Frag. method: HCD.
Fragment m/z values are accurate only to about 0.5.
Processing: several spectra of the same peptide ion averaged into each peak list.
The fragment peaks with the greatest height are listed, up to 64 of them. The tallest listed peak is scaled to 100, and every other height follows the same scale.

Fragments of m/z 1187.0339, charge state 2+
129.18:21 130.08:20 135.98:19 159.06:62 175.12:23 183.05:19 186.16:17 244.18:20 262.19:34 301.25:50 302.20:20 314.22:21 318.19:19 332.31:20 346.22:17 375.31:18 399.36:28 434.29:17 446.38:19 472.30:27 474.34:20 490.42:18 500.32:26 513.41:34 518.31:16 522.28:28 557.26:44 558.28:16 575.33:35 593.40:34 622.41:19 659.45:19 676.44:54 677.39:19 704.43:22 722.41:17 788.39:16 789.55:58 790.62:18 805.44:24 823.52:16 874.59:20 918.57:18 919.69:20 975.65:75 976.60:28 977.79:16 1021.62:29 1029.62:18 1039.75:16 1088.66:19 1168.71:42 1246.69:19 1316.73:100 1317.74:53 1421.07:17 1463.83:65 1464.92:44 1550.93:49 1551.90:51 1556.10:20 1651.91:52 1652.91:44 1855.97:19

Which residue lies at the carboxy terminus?
It is arginine (R).

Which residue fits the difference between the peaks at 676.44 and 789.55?
Taking the difference yields 113.11, in agreement with leucine or isoleucine (L/I), residue mass 113.08.

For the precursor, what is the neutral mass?
2372.053 Da, from (m/z − 1.00728) × 2.

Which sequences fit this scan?
ESDWGFTSFMPLGELYNHSR - very high, 99%

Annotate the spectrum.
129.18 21 ?
130.08 20 ?
135.98 19 ?
159.06 62 W immonium
175.12 23 y1
183.05 19 ?
186.16 17 ?
244.18 20 y2-H2O
262.19 34 y2
301.25 50 ?
302.20 20 ?
314.22 21 b3-H2O
318.19 19 ?
332.31 20 b3
346.22 17 ?
375.31 18 ?
399.36 28 y3
434.29 17 ?
446.38 19 ?
472.30 27 ?
474.34 20 ?
490.42 18 ?
500.32 26 b4-H2O
513.41 34 y4
518.31 16 b4
522.28 28 ?
557.26 44 b5-H2O
558.28 16 b5-H2O isotope
575.33 35 b5
593.40 34 y10++
622.41 19 ?
659.45 19 ?
676.44 54 y5
677.39 19 y5 isotope
704.43 22 b6-H2O
722.41 17 b6
788.39 16 ?
789.55 58 y6
790.62 18 y6 isotope
805.44 24 b7-H2O
823.52 16 b7
874.59 20 ?
918.57 18 y7
919.69 20 y16-H2O++
975.65 75 y8
976.60 28 y8 isotope
977.79 16 ?
1021.62 29 y17++
1029.62 18 a9
1039.75 16 ?
1088.66 19 y9
1168.71 42 y10-NH3
1246.69 19 ?
1316.73 100 y11
1317.74 53 y11 isotope
1421.07 17 ?
1463.83 65 y12
1464.92 44 y12 isotope
1550.93 49 y13
1551.90 51 y13 isotope
1556.10 20 ?
1651.91 52 y14
1652.91 44 y14 isotope
1855.97 19 y16

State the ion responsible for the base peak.
The annotation at m/z 1316.73 is y11, which stands for the last 11 residues (MPLGELYNHSR), charge 1+.

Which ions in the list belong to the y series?
y1, y2, y3, y4, y5, y6, y7, y8, y9, y10, y11, y12, y13, y14, y16 and y17.